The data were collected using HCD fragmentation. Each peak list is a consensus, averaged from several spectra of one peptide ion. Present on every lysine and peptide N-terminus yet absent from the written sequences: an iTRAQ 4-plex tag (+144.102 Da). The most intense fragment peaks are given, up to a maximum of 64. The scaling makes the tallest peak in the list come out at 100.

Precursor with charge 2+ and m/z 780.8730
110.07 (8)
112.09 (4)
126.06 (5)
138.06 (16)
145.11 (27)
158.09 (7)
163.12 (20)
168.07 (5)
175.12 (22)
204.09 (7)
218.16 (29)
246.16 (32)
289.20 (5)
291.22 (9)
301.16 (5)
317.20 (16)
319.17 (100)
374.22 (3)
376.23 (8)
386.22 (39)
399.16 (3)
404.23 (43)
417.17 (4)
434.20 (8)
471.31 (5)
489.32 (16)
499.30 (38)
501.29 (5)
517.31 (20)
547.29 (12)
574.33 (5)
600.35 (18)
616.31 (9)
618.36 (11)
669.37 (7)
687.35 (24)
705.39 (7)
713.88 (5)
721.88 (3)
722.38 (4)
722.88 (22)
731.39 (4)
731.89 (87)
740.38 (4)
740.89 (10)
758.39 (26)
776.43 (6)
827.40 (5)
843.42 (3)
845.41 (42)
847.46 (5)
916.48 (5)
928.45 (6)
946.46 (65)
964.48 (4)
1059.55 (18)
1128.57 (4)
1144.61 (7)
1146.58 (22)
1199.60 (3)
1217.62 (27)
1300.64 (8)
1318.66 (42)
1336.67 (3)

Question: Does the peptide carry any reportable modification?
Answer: Yes, modified as follows: phosphorylation on S9.

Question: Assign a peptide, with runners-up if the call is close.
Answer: TASLTSAAS[+79.9663]IDGSR - secure

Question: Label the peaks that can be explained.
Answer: 175.12 [y_1] | 319.17 [y_3] | 434.20 [y_4] | 547.29 [y_5] | 246.16 [b_1] | 317.20 [b_2] | 404.23 [b_3] | 517.31 [b_4] | 618.36 [b_5] | 705.39 [b_6] | 776.43 [b_7] | 158.09 [y_1-NH3] | 301.16 [y_3-H2O] | 417.17 [y_4-NH3] | 616.31 [y_6-H3PO4] | 687.35 [y_7-H3PO4] | 845.41 [y_9-H3PO4] | 946.46 [y_10-H3PO4] | 1059.55 [y_11-H3PO4] | 1146.58 [y_12-H3PO4] | 1217.62 [y_13-H3PO4] | 386.22 [b_3-H2O] | 499.30 [b_4-H2O] | 600.35 [b_5-H2O] | 916.48 [b_9-H3PO4] | 1144.61 [b_11-H3PO4] | 218.16 [a_1] | 289.20 [a_2] | 376.23 [a_3] | 489.32 [a_4] | 731.89 [precursor-H3PO4 2+] | 112.09 [R-NH3 immonium] | 145.11 [intact tag]

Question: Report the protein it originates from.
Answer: Protein NDRG2 (Ndrg2, Q9QYG0), residues 330 to 343.